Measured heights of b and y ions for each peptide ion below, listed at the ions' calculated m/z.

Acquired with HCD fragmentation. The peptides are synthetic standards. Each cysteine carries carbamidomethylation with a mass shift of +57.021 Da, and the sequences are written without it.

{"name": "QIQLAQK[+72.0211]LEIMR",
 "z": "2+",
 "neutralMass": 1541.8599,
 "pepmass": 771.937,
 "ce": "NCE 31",
 "mz": [175.119,242.150,306.159,370.208,419.243,431.247,483.293,495.276,530.795,548.286,554.330,587.337,661.370,682.388,861.486,882.504,989.545,1060.582,1124.631,1173.666,1237.715,1301.725,1368.755,1414.809],
 "y": [0.32,0.50,0.26,0.31,0.23,0.01,0.08,0.05,0.01,0.36,0.06,0.02,0.35,0.02,0.45,0.03,0.57,1.00,0.01,0.61,0.01,0.80,0.01,0.03],
 "annotation": ["y1","b2","y2","b3","y3","y6++","b4","y7++","y8++","y4","b5","y9++","y5","b6","y6","b7","y7","y8","b9","y9","b10","y10","b11","y11"]}

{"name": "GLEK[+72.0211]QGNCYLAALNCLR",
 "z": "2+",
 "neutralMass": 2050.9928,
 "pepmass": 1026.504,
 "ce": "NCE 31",
 "mz": [171.113,175.119,288.203,300.155,500.271,561.748,628.330,653.808,684.332,685.352,941.451,997.993,1093.582,1122.488,1253.613,1367.656,1424.677,1552.736],
 "y": [0.31,1.00,0.09,0.14,0.49,0.07,0.29,0.05,0.07,0.17,0.03,0.02,0.08,0.01,0.02,0.70,0.01,0.05],
 "annotation": ["b2","y1","y2","b3","b4","b9++","b5","b11++","y11++","b6","y15++","y16++","y9","b9","y10","y11","y12","y13"]}

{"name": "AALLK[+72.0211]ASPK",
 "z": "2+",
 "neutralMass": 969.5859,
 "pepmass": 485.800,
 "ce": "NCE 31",
 "mz": [143.081,147.113,244.166,256.166,301.679,320.705,331.198,358.221,369.250,402.235,414.763,450.282,569.366,602.351,640.403,715.435,828.519,899.556],
 "y": [0.54,0.14,0.50,0.54,0.07,0.01,0.23,0.15,0.03,0.35,0.12,0.01,0.03,0.90,0.01,1.00,0.56,0.08],
 "annotation": ["b2","y1","y2","b3","y5++","b6++","y3","y6++","b4","y4","y7++","y8++","b5","y5","b6","y6","y7","y8"]}

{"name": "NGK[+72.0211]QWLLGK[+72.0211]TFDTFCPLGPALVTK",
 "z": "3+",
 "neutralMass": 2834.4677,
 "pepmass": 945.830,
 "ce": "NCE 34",
 "mz": [147.113,248.160,347.229,372.188,628.403,685.424,686.326,799.410,817.415,895.561,969.515,1345.188,1666.851],
 "y": [1.00,0.14,0.12,0.31,0.16,0.30,0.25,0.17,0.14,0.65,0.20,0.17,0.85],
 "annotation": ["y1","y2","y3","b3","y6","y7","b5","b6","b13++","y9","b8","b23++","y15"]}

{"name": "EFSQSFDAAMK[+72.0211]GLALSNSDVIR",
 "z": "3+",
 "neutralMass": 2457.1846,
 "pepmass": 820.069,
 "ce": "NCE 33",
 "mz": [175.119,277.118,288.203,387.271,492.209,589.330,703.373,778.359,790.405,903.489,912.373,974.527,983.411,1087.611,1114.451,1144.632,1344.748,1371.589,1475.789],
 "y": [1.00,0.09,0.11,0.17,0.06,0.09,0.24,0.06,0.84,0.52,0.03,0.69,0.10,0.12,0.06,0.49,0.05,0.05,0.04],
 "annotation": ["y1","b2","y2","y3","b4","y5","y6","b14++","y7","y8","b8","y9","b9","y10","b10","y11","y12","b12","y13"]}